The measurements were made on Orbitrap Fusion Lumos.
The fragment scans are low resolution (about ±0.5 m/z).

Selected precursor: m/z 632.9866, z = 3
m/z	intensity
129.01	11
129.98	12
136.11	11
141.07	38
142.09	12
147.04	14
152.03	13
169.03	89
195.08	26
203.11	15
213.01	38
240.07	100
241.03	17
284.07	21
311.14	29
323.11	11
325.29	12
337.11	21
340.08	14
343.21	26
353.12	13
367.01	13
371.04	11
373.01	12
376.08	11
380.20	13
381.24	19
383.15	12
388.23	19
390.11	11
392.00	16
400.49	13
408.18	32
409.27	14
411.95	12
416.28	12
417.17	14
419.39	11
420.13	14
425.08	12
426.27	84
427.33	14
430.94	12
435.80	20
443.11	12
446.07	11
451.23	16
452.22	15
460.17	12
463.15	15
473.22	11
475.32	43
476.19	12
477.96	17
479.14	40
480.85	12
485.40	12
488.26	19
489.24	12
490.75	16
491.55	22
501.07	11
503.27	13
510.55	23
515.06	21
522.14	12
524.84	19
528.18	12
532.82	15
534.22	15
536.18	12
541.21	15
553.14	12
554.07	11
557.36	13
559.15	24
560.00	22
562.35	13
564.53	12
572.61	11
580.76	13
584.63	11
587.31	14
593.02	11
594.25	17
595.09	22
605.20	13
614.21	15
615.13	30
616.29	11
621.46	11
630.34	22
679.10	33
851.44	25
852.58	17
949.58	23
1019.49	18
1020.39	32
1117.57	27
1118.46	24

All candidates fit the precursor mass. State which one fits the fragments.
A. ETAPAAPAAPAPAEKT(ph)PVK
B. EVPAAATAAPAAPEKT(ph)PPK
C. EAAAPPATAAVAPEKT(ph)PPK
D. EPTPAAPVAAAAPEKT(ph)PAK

Option: A; peptide: ETAPAAPAAPAPAEKT(ph)PVK. Ion types: b and y; matched: 14 for A, 6 for B, 10 for C and 2 for D.

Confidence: 99%
Labelled peaks: y4-H3PO4 or y8-H3PO4^2+ = 426.27, b2-H2O = 213.01, y13^2+ = 679.10, y9 = 1020.39, y10 = 1117.57, y3 = 343.21, y8-H3PO4 = 851.44, y10 M+1 = 1118.46, y8 = 949.58, y11^2+ = 595.09, b3-H2O = 284.07, a2 = 203.11, b6 = 541.21, y1 = 147.04